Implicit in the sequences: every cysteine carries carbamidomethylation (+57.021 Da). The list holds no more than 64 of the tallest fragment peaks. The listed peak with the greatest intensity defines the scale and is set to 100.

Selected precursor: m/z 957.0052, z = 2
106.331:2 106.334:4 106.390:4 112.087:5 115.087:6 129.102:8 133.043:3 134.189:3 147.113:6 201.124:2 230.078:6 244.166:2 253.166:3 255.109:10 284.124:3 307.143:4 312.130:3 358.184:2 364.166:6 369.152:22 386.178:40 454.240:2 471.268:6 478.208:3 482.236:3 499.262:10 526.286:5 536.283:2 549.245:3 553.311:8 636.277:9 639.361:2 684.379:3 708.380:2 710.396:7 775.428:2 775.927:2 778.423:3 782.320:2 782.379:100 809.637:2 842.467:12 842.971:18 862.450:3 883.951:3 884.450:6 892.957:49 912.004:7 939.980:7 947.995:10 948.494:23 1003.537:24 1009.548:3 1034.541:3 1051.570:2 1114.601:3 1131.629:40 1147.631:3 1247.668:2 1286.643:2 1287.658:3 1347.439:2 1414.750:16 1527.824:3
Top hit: GGDRIPADLRIISANGCK (0.99)
Chemical formula: C79H137N27O26S
Monoisotopic mass: 1911.9949 Da
Explained intensity: 71%
Bond coverage: 11 of 17
Annotated peaks: y1 147.113, y2 307.143, y3 364.166, y4 478.208, y5 549.245, y6 636.277, y8 862.450, y10 1131.629, y13 1414.750, y14 1527.824, y15++ 842.467, b3 230.078, b4 386.178, b5 499.262, b8 782.379, b10 1051.570, b10++ 526.286, b15++ 775.428, b17++ 883.951, y1-H2O 129.102, y10-NH3 1114.601, b4-NH3 369.152, b5-NH3 482.236, b10-NH3 1034.541, b11-NH3 1147.631, a4 358.184, a5 471.268, precursor-H2O++ 947.995, precursor-NH3++ 948.494, IS internal 201.124, PAD internal 284.124, PADLR internal 553.311, imm. R-NH3 112.087, imm. C(cam) 133.043, b15++ isotope 775.927, y15++ isotope 842.971, b17++ isotope 884.450

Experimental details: The sample derives from Mus musculus. The sample: fraction: SAX fraction pH 11. Digestion of the proteins employed trypsin. Fragmentation = HCD.